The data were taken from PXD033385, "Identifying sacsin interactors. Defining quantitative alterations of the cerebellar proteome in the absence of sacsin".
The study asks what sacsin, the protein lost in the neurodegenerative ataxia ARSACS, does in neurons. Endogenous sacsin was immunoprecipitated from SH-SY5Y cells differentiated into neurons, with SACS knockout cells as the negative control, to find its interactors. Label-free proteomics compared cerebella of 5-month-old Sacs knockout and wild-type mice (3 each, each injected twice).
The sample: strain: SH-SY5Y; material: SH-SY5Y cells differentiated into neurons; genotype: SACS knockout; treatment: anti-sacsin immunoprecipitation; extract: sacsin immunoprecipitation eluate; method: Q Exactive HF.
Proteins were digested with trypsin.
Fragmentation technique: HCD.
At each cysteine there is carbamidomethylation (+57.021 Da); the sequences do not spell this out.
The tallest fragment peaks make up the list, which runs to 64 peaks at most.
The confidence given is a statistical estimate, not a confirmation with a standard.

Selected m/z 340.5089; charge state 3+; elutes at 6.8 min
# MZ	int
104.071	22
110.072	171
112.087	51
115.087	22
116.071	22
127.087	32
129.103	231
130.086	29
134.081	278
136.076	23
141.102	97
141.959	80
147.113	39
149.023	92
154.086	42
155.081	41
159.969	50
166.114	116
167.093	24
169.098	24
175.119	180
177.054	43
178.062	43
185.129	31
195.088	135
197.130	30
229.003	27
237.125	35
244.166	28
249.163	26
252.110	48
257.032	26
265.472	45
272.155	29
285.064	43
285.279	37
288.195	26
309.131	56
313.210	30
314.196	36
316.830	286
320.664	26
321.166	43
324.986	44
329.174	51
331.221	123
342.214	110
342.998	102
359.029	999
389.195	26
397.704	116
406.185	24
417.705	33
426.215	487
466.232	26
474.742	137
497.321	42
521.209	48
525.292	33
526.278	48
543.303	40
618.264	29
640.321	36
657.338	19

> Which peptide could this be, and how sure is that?
APGHNPDRR (99%)

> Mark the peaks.
110.072 = Imm-H, 112.087 = Imm-R-NH3, 141.102 = a2, 166.114 = y2++, 169.098 = b2, 175.119 = y1, 265.472 = y6+++, 272.155 = y4++, 309.131 = internal-GHN, 313.210 = y2-H2O, 314.196 = y2-NH3, 316.830 = y8+++, 320.664 = y5-NH3++, 329.174 = y5++, 331.221 = y2, 389.195 = y6-NH3++, 397.704 = y6++, 406.185 = internal-PGHN, 417.705 = y7-NH3++, 426.215 = y7++, 466.232 = y8-NH3++, 474.742 = y8++, 525.292 = y4-H2O, 526.278 = y4-NH3, 543.303 = y4, 618.264 = internal-PGHNPD, 640.321 = y5-NH3, 657.338 = y5